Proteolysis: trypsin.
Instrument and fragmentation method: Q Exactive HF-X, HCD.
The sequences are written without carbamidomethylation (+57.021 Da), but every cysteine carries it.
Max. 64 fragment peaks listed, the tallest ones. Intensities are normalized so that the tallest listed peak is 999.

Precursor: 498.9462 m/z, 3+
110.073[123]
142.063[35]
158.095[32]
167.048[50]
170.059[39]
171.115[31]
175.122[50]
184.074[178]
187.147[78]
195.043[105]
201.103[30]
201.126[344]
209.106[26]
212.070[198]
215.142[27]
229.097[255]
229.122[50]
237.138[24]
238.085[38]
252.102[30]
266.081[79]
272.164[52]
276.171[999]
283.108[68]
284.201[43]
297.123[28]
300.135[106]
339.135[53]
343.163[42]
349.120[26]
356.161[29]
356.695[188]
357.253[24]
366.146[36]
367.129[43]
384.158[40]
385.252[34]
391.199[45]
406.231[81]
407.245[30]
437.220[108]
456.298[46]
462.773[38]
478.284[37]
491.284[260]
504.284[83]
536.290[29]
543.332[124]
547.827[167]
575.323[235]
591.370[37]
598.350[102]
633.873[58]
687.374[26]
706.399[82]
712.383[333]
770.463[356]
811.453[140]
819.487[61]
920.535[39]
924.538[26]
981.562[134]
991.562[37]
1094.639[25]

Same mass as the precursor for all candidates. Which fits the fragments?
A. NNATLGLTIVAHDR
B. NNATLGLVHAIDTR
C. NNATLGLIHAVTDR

B, that is, NNATLGLVHAIDTR.

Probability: 0.99
Interpreted peaks: 175.122 = y1; 276.171 = y2; 391.199 = y3; 504.284 = y4; 575.323 = y5; 712.383 = y6; 356.695 = y6 2+; 811.453 = y7; 406.231 = y7 2+; 924.538 = y8; 462.773 = y8 2+; 981.562 = y9; 491.284 = y9 2+; 1094.639 = y10; 547.827 = y10 2+; 598.350 = y11 2+; 633.873 = y12 2+; 229.097 = b2; 300.135 = b3; 158.095 = y1-NH3; 212.070 = b2-NH3; 283.108 = b3-NH3; 384.158 = b4-NH3; 201.103 = a2; 171.115 = int. LG; 187.147 = int. TL-CO; 209.106 = int. HA; 215.142 = int. TL; 237.138 = int. VH; 272.164 = int. TLG; 284.201 = int. LGL; 385.252 = int. TLGL; 407.245 = int. GLVH; 437.220 = int. HAID; 110.073 = Imm-H
Likely co-fragmented peptide: DIGGISPLAR/2 at m/z 499.79, with 229.122 = b2; 343.163 = b4; 456.298 = y4; 543.332 = y5; 770.463 = y8